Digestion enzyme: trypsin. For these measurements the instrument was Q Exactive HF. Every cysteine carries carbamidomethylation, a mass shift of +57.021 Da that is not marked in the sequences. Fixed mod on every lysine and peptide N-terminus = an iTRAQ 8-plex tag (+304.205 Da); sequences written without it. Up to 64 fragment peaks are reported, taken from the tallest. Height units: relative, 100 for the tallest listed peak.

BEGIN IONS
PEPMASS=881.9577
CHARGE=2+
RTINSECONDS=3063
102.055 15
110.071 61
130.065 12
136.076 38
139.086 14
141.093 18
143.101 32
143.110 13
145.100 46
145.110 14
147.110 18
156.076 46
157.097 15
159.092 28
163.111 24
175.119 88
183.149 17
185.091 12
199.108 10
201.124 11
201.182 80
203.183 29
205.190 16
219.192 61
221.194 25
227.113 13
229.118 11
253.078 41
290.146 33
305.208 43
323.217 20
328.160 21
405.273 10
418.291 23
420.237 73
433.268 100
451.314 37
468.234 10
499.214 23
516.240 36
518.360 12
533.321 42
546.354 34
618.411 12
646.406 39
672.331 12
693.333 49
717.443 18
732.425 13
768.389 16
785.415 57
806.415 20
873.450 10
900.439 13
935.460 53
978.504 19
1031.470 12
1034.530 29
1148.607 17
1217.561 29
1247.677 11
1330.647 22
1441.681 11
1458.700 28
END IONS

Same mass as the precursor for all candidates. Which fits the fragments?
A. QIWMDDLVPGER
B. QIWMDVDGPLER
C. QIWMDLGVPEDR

Answer: C

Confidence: 99%
Matched peaks:
ion	m/z
Imm-E	102.055
Imm-W	159.092
y1	175.119
y2	290.146
y6-NH3++	328.160
a1	405.273
b1	433.268
y4-NH3	499.214
y4	516.240
a2	518.360
b2	546.354
y6	672.331
b3	732.425
y7-NH3	768.389
y7	785.415
precursor-NH3++	873.450
y8	900.439
b5	978.504
y9	1031.470
b7	1148.607
y10	1217.561
b8	1247.677
y11	1330.647